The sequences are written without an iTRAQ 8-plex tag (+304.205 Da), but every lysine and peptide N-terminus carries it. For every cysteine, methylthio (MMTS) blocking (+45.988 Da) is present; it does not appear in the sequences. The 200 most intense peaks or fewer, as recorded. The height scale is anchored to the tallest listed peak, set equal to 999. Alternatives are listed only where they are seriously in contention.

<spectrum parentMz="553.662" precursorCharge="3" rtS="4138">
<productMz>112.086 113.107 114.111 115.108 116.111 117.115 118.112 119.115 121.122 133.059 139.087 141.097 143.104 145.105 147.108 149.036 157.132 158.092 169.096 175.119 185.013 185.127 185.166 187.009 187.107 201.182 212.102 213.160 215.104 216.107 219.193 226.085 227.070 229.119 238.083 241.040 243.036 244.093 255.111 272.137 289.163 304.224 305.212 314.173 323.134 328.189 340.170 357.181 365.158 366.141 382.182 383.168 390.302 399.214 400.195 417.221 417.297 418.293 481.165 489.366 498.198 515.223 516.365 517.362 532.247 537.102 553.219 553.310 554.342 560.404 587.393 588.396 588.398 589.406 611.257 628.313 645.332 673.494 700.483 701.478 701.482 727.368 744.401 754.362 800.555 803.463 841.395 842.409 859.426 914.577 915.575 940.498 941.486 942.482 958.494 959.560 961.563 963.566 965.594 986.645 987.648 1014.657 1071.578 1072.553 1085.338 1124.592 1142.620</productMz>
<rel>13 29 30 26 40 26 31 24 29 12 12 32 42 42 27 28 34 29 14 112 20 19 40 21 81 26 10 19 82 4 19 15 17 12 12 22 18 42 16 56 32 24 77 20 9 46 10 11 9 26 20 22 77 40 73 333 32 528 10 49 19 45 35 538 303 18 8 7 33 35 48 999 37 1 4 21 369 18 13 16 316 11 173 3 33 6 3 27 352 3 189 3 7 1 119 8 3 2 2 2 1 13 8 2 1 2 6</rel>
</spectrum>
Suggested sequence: LVAIVDVIDQNR - firm
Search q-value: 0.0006 | Organism: Homo sapiens | Neutral mass: 1657.964 Da | Order not shown by the fragments: none
Ion assignments: 112.086 -> imm(R-NH3), 113.107 -> reporter ion, 114.111 -> reporter ion, 115.108 -> reporter ion, 116.111 -> reporter ion, 117.115 -> reporter ion, 118.112 -> reporter ion, 119.115 -> reporter ion, 121.122 -> reporter ion, 157.132 -> AI-CO internal, 158.092 -> y1-NH3, 175.119 -> y1, 185.127 -> AI internal, 185.166 -> IV-CO internal, 187.107 -> VD-CO internal, 213.160 -> IV internal, 215.104 -> VD internal, 216.107 -> VD internal+i, 229.119 -> ID internal, 244.093 -> DQ internal, 272.137 -> y2-NH3, 289.163 -> y2, 305.212 -> whole tag, 314.173 -> VDV internal, 328.189 -> IVD internal, 390.302 -> a1, 400.195 -> y3-NH3, 417.221 -> y3, 418.293 -> b1, 489.366 -> a2, 515.223 -> y4-NH3, 517.362 -> b2, 532.247 -> y4, 560.404 -> a3, 588.396 -> b3, 645.332 -> y5, 673.494 -> a4, 701.482 -> b4, 727.368 -> y6-NH3, 744.401 -> y6, 800.555 -> b5, 842.409 -> y7-NH3, 859.426 -> y7, 915.575 -> b6, 958.494 -> y8, 1014.657 -> b7, 1071.578 -> y9, 1124.592 -> y10-H2O, 1142.620 -> y10

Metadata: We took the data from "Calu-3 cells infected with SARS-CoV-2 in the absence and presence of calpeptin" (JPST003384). Species of origin: Homo sapiens. The study examines how the proteome of the human lung adenocarcinoma cell line Calu-3 changes on SARS-CoV-2 infection. Infection was done with and without calpeptin, a cysteine protease inhibitor that acts on the viral protease Mpro and on host cathepsin L and calpain. Each sample was fractionated, apparently by cation exchange, and the fractions were analysed by LC-MS/MS. The sample was digested using trypsin. Instrument used: TripleTOF 5600.